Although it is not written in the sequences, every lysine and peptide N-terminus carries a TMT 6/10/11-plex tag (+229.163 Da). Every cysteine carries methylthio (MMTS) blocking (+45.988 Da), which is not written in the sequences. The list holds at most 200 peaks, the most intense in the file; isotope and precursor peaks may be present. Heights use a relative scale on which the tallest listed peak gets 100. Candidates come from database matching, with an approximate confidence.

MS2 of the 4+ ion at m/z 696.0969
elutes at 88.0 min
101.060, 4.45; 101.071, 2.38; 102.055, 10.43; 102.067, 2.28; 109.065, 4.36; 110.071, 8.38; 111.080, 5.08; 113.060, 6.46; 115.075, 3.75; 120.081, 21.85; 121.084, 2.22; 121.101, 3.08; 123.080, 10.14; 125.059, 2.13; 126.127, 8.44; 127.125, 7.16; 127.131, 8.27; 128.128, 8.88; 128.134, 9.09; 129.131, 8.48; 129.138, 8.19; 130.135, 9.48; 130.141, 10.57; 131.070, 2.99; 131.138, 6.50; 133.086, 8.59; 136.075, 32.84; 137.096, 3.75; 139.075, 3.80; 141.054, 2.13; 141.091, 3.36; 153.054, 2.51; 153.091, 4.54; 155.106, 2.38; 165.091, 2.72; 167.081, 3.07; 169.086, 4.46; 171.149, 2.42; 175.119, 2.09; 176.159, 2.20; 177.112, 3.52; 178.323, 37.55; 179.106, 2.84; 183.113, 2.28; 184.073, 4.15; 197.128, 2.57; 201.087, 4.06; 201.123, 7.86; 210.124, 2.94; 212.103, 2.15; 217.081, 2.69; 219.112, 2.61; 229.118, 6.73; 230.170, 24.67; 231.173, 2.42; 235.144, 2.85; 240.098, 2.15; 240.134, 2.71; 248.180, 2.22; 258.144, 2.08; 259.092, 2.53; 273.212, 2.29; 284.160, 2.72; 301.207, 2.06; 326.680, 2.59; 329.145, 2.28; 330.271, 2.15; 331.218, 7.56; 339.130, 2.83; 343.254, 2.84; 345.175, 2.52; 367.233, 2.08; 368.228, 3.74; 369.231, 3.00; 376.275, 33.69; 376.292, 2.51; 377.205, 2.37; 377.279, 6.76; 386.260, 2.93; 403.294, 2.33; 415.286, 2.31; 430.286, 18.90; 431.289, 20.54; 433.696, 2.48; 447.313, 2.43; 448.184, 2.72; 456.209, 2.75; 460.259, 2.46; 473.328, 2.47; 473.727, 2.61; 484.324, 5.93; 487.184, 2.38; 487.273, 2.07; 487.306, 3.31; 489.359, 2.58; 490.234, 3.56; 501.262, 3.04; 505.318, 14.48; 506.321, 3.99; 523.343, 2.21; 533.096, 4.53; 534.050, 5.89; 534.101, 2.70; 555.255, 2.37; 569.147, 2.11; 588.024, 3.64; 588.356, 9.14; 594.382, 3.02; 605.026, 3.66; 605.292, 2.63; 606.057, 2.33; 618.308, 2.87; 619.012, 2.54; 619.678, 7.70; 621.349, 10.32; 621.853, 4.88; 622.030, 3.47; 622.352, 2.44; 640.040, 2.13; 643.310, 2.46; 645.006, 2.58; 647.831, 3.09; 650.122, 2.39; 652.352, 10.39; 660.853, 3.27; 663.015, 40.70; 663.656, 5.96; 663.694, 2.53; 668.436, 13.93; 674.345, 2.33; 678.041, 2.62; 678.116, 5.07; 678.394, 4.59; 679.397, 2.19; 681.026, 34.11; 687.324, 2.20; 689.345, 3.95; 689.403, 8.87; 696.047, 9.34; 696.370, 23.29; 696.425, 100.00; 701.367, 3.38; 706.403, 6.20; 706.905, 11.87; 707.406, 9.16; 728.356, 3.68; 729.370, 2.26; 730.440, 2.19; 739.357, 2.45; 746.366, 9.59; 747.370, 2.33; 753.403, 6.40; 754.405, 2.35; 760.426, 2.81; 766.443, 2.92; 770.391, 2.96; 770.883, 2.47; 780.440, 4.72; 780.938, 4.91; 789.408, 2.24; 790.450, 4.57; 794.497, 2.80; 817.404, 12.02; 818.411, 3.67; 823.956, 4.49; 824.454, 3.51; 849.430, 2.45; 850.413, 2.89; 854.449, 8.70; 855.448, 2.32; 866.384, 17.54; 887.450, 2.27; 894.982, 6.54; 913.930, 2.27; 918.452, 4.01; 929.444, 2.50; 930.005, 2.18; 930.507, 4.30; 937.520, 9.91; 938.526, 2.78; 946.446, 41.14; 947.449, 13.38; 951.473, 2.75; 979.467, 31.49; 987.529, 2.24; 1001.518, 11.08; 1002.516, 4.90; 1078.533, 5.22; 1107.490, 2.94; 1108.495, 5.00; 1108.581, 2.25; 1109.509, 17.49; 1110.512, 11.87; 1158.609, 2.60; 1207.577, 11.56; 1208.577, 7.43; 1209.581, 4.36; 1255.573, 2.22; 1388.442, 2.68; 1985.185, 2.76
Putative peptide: W(ox)GEAGAEYVVESTGVFTTM(ox)EK
Reliability: 0.70
Alternative assignments: none
Precursor neutral mass: 2780.358 Da
Identified fragments: 102.055 is immonium E, 120.081 is immonium F, 121.084 is immonium F 13C, 126.127 is reporter, 127.125 is reporter, 127.131 is reporter, 128.128 is reporter, 128.134 is reporter, 129.131 is reporter, 129.138 is reporter, 130.135 is reporter, 130.141 is reporter, 131.138 is reporter, 136.075 is immonium Y, 230.170 is tag ion, 231.173 is tag ion 13C, 240.134 is internal TGV-H2O, 258.144 is internal TGV, 326.680 is y(3)++, 329.145 is internal EAGA, 345.175 is internal STGV, 376.275 is y(1), 377.205 is y(4)++, 377.279 is y(1) 13C, 487.306 is y(2)-H2O, 501.262 is y(6)++, 505.318 is y(2), 506.321 is y(2) 13C, 588.356 is y(3)-CH4SO, 618.308 is b(3), 652.352 is y(3), 689.345 is b(4), 689.403 is y(4)-CH4SO, 728.356 is b(5)-H2O, 746.366 is b(5), 747.370 is b(5) 13C, 753.403 is y(4), 754.405 is y(4) 13C, 789.408 is a(6), 790.450 is y(5)-CH4SO, 817.404 is b(6), 818.411 is b(6) 13C, 854.449 is y(5), 855.448 is y(5) 13C, 918.452 is a(7), 937.520 is y(6)-CH4SO, 938.526 is y(6)-CH4SO 13C, 946.446 is b(7), 947.449 is b(7) 13C, 1001.518 is y(6), 1002.516 is y(6) 13C, 1109.509 is b(8), 1110.512 is b(8) 13C

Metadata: Taxonomy: Mus musculus. Proteins were digested with trypsin. Spectrometer: Orbitrap Fusion Lumos.